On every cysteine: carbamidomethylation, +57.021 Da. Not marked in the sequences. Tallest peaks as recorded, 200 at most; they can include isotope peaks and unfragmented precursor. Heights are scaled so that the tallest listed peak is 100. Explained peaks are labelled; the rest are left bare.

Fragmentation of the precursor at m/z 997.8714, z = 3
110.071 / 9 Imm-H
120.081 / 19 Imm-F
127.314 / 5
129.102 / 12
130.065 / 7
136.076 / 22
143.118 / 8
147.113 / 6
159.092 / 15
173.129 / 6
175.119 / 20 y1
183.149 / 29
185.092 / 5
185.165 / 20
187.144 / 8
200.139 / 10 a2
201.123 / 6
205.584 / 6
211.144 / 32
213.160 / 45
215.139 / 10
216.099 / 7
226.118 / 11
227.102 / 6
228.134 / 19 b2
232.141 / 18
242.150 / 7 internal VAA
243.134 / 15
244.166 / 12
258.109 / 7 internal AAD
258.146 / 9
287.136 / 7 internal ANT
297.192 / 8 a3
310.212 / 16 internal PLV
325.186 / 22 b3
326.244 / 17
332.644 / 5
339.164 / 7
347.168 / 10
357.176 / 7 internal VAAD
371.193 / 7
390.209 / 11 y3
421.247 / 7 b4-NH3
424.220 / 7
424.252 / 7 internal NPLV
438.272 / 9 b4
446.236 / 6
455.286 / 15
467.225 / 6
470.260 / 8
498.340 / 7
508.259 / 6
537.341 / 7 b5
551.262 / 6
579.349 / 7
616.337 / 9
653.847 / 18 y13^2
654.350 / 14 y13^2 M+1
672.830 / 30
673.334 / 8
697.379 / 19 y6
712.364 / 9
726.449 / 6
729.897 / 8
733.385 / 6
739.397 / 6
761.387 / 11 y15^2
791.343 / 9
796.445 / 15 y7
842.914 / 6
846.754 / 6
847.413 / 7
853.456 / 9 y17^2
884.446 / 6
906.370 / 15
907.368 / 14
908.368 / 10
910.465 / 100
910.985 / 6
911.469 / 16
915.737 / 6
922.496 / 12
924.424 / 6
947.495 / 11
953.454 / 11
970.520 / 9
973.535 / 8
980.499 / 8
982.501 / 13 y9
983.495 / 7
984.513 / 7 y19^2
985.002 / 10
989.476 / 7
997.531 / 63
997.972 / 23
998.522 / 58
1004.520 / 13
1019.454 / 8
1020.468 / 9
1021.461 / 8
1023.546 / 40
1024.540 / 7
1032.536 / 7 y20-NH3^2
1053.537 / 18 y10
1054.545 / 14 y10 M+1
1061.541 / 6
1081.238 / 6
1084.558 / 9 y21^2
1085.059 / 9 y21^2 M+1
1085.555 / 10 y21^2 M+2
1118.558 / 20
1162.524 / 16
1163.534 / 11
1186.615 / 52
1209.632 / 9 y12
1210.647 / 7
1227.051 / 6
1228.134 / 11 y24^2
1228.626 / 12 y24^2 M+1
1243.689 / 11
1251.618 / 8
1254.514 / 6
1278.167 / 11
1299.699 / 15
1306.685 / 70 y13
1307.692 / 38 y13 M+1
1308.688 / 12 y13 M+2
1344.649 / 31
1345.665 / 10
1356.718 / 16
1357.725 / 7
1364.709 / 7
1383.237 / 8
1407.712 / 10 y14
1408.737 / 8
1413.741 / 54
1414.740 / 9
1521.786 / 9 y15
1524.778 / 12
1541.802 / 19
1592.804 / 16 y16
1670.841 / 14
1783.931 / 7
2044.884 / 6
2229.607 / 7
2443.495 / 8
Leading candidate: LNPLVSSLSLFDIANTPGVAADVGHINTR - 99%
Modifications: none; Formula: C132H215N37O42; Monoisotopic mass: 2990.5825 Da; Error: +3.3 ppm; Share of listed intensity explained: 28%; Bonds covered: 18 of 28; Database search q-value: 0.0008; Observed mass: 2990.592 Da; Order not shown by the fragments: L1-N2, S6-L8, S9-L10, F11-D12, G18-V19, A21-D22, G24-I26, N27-T28
Probable second peptide in the scan: TIPLPVDGPESIEWDPEGGGPYAAVVDGR, 3+, precursor 998.49. Ions: 215.139 [b2] | 232.141 [y2] | 347.168 [y3] | 446.236 [y4] | 616.337 [y6] | 947.495 [y9] | 1004.520 [y10] | 1061.541 [y11] | 1118.558 [y12] | 1344.649 [y14]

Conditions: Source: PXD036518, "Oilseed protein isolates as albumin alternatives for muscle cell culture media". The sample: organism: Brassica napus; material: rapeseed protein isolate; extract: alkaline extraction, acid precipitation, soluble at pH 7.2, ultrafiltration 3 kDa. The protease used was trypsin. Spectra from Orbitrap Exploris 480, fragmentation method HCD.